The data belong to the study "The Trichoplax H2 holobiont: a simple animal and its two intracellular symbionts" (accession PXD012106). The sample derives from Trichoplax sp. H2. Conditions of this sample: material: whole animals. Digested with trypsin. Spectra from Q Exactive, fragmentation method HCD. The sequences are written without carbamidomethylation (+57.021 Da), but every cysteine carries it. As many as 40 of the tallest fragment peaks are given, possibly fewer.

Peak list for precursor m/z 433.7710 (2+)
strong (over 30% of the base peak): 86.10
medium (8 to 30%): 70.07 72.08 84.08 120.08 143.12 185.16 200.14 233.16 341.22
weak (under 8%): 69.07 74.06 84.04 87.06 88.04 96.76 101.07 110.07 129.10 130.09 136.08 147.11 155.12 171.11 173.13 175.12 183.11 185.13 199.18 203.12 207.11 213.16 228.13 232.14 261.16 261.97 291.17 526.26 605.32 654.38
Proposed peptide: VILAEPPK
ID confidence: 0.80
What each peak is: 70.07 is immonium P, 72.08 is immonium V, 84.04 is immonium E-H2O, 84.08 is immonium K-NH3, 86.10 is immonium L/I, 129.10 is y1-H2O, 130.09 is y1-NH3, 147.11 is y1, 185.13 is LA internal, 185.16 is a2, 213.16 is b2, 341.22 is y3, 654.38 is y6